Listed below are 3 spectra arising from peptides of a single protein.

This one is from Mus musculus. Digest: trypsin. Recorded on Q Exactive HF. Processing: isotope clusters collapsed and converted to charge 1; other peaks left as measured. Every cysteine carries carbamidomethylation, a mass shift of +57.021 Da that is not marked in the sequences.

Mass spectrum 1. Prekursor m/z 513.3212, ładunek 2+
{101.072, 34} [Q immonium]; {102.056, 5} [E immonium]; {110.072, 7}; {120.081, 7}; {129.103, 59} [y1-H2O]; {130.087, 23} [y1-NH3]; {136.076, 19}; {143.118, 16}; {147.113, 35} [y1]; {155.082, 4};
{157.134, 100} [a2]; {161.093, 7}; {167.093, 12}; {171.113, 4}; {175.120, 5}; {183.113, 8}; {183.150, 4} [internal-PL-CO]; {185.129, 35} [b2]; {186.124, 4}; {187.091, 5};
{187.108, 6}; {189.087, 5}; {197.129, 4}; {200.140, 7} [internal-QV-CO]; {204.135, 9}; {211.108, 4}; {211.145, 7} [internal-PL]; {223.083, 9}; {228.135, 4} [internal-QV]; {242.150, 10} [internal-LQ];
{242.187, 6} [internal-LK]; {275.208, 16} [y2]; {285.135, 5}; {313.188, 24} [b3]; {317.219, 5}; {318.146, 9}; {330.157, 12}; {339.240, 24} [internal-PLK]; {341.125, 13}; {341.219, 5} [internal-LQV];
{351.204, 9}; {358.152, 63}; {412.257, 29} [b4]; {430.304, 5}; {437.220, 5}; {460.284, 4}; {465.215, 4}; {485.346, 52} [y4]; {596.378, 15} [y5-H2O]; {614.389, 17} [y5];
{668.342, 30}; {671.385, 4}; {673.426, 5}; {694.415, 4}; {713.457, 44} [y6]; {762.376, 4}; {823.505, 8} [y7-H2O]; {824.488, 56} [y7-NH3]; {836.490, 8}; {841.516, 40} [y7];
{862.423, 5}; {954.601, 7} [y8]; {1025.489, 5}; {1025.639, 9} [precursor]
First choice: ALQVEPLKK
Match confidence: near certain, 99%
Not ruled out: -

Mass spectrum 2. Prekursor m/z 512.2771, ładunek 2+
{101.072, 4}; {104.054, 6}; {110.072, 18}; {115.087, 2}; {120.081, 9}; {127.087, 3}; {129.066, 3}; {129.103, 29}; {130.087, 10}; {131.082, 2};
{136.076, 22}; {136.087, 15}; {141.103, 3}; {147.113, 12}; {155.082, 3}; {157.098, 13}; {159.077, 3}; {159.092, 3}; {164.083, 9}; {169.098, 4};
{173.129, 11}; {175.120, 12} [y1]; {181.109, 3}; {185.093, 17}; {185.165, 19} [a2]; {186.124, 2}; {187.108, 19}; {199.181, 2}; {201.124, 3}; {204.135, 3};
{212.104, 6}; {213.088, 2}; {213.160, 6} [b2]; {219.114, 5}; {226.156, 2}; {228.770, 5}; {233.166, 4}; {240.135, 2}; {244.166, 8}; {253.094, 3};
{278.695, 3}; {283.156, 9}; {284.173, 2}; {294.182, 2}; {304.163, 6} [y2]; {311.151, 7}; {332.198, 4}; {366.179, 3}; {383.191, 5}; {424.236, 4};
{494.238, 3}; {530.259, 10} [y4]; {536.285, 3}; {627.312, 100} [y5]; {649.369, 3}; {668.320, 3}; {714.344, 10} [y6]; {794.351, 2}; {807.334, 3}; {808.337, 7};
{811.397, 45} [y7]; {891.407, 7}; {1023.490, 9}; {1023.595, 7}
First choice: LVPSPPEER
Match confidence: near certain, 99%
Not ruled out: -

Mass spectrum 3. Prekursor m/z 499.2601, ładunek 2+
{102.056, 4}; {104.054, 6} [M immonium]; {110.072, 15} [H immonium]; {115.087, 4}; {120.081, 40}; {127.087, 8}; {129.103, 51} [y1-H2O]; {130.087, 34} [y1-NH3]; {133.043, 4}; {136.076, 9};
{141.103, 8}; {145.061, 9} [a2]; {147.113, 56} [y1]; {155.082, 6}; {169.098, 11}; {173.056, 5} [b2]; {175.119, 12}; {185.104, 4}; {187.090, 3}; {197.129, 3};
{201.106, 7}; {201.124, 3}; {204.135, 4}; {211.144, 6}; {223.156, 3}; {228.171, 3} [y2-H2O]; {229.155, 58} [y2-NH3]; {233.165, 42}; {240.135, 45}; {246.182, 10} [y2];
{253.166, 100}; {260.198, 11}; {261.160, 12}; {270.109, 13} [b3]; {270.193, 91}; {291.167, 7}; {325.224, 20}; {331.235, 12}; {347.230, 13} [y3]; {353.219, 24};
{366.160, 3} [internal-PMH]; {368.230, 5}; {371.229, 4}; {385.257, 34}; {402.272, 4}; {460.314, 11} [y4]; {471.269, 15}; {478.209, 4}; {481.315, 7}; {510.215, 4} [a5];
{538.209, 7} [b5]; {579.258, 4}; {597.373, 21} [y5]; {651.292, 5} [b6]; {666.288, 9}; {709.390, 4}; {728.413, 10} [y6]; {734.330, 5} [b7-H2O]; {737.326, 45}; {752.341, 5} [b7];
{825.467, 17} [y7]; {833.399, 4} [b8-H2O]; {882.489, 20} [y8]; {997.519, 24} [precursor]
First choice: DGPMHITVK
Match confidence: near certain, 99%
Not ruled out: -

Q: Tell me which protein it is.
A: Proline-rich protein 11 (Prr11, Q8BHE0).

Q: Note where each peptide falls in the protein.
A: ALQVEPLKK (220-228), DGPMHITVK (229-237), LVPSPPEER (256-264).

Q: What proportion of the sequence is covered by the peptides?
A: Together they cover 27 out of 368 residues (7%).